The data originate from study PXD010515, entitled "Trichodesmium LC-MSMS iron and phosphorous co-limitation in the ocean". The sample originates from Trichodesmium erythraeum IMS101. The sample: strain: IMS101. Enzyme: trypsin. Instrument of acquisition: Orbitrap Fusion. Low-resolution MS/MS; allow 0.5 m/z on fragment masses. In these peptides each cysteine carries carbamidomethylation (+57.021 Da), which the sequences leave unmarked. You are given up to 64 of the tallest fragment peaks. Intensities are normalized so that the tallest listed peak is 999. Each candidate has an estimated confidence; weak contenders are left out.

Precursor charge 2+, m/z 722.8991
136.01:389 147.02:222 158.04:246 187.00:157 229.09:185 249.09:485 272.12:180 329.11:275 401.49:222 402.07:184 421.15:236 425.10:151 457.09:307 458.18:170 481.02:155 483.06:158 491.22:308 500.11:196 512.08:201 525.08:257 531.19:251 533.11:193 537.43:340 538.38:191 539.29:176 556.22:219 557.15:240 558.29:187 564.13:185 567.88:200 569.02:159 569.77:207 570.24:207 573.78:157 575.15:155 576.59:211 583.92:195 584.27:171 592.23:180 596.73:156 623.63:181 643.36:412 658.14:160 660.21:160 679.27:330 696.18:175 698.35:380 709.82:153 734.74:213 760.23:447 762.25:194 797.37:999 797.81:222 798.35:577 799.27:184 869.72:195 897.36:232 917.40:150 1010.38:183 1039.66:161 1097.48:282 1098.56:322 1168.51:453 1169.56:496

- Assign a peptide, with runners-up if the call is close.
  YLASNVVQIQGPR
Est. probability: 99%

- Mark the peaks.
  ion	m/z
y2 +PR	272.12
y3 +G	329.11
y4 +Q	457.09
y5 +I	570.24
y6 +Q	698.35
y7 +V	797.37
y9 +NV	1010.38
y10 +S	1097.48
y11 +A	1168.51
y1-NH3	158.04
b5-H2O	531.19
b10-H2O	1098.56
a2	249.09

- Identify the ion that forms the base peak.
  m/z 797.37, ion y7, the last 7 residues (VQIQGPR), charge 1+.

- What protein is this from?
  PfkB (Tery_3284, Q10ZC8), residues 309 to 321.